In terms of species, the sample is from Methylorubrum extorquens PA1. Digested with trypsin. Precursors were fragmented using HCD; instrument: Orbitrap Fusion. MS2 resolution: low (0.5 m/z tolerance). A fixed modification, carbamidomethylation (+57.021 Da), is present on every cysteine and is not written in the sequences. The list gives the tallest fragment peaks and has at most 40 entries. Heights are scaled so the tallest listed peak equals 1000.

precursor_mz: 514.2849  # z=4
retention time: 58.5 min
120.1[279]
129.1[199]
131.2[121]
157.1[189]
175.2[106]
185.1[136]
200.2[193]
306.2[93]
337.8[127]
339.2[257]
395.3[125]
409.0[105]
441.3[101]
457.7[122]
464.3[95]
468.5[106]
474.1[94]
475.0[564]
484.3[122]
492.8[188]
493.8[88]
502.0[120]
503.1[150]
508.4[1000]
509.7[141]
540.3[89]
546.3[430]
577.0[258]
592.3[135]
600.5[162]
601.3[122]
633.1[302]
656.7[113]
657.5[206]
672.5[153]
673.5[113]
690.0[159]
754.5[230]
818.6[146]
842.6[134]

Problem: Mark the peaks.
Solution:
y1 175.2
y5²⁺ 337.8
y8²⁺ 508.4
y9²⁺ 577.0
y11²⁺ 690.0
y12²⁺ 754.5
y13²⁺ 818.6
y13³⁺ 546.3
b3 306.2
y1-H2O 157.1
a2 131.2
b7²⁺ or y6²⁺ 395.3
immonium F 120.1

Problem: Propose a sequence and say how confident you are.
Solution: SAFLKEILHPEDRPVFR
Match confidence: very strong, 99%
Other candidates: none in contention

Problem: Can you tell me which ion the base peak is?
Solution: What appears at m/z 508.4 is y8²⁺, namely the last 8 residues (PEDRPVFR), charge 2+.